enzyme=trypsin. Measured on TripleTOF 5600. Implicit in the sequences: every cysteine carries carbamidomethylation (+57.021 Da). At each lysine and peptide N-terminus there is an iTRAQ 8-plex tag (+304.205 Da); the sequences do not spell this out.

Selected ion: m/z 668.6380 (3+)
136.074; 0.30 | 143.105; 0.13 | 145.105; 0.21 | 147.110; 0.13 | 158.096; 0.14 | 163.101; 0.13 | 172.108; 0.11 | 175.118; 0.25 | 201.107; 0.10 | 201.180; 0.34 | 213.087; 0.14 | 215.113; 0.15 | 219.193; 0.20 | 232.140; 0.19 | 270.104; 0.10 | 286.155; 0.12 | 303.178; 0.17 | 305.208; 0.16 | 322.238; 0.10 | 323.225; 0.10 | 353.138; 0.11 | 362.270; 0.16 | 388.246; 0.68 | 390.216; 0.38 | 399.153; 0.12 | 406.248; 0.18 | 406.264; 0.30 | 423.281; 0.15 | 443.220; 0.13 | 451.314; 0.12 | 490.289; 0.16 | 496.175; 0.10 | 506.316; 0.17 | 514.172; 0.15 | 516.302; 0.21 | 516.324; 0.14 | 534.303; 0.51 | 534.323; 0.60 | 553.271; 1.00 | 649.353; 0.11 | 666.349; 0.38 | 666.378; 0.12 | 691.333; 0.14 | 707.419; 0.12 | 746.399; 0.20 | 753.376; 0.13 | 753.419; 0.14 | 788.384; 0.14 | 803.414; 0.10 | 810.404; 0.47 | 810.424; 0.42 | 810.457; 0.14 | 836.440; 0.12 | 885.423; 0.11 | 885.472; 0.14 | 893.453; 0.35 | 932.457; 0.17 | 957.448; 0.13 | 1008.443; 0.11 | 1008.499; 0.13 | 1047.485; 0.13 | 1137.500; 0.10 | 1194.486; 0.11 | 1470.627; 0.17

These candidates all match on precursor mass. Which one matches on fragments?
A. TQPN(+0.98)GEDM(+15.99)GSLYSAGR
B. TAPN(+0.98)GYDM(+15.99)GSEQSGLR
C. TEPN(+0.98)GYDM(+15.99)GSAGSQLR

TQPN(+0.98)GEDM(+15.99)GSLYSAGR, labeled A.

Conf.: secure
Annotated peaks:
175.118: y1
232.140: y2
303.178: y3
390.216: y4
553.271: y5
666.349: y6
753.376: y7
810.404: y8
957.448: y9
1470.627: y14
406.264: b1
534.323: b2
746.399: b4
803.414: b5
932.457: b6
1047.485: b7
215.113: y2-17
286.155: y3-17
516.302: b2-18
506.316: a2
213.087: PN(+0.98) internal
399.153: PN(+0.98)GE internal
136.074: imm(Y)